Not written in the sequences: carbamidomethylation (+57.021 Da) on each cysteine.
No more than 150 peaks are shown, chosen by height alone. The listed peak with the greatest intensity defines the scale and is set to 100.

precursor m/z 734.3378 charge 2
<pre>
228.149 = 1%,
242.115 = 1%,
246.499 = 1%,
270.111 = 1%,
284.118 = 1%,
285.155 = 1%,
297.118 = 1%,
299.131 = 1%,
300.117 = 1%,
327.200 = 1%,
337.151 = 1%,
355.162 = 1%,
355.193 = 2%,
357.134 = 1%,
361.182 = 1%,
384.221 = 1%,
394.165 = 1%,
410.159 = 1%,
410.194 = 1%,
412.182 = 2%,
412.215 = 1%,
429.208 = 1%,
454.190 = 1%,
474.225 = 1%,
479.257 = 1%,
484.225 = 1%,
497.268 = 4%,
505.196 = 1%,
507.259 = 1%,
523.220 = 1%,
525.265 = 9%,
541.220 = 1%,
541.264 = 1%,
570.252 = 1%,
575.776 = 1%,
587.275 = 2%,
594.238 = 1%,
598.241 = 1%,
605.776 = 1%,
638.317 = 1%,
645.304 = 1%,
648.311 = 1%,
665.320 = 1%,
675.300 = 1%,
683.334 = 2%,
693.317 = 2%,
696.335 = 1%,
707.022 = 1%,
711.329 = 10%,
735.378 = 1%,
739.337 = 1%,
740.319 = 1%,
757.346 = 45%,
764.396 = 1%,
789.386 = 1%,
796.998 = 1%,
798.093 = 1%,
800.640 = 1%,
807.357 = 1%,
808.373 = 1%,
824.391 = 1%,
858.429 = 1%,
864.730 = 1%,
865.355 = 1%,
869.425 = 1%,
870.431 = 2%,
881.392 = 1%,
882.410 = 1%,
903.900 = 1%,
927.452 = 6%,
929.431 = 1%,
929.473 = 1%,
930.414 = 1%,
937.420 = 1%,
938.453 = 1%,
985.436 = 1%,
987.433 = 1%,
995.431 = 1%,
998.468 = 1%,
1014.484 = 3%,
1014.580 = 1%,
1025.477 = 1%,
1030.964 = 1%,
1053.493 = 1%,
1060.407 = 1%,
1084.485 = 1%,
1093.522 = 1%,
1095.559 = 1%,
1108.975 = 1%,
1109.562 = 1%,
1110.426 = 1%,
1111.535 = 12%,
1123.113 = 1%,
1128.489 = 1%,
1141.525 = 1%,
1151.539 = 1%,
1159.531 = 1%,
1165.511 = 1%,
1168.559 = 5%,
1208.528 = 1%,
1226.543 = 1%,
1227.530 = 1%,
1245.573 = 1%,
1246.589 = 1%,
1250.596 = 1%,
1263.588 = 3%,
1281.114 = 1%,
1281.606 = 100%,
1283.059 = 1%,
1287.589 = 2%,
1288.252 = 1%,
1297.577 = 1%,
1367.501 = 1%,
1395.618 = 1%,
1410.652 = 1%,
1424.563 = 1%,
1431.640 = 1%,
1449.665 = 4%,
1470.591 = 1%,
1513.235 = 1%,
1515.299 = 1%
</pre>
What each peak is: y3 361.182; y4 474.225; y5 587.275; y7 757.346; y8 870.431; y9 927.452; y10 1014.484; y11 1111.535; y12 1168.559; y13 1281.606; y14 1410.652; b3 300.117; b5 454.190; b6 541.220; b7 598.241; b8 711.329; b10 881.392; y5-NH3 570.252; y7-H2O 739.337; y7-NH3 740.319; y11-H2O 1093.522; y12-NH3 1151.539; y12-H2O++ 575.776; y13-H2O 1263.588; b6-H2O 523.220; b8-H2O 693.317; a8 683.334; int. GPS 242.115; int. P(+15.99)GPS 355.162; int. P(+15.99)GPSG 412.182; int. P(+15.99)GPSGL 525.265
Best match: GEP(+15.99)GPSGLP(+15.99)GP(+15.99)P(+15.99)GER, 75%; else none of these, 25%
Observed mass: 1466.661 Da

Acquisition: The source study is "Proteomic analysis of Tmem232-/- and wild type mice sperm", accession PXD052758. The sample was taken from Mus musculus. Recorded for this sample: material: sperm from caudal epididymis; time: 8 weeks old; multiplexed genotypes: Tmem232 knockout and wild type. Protease for the digest: trypsin. Note that the instrument was timsTOF Pro. These are deconvoluted peaks, so an ion of higher charge, the precursor included, can appear at its 1+ m/z.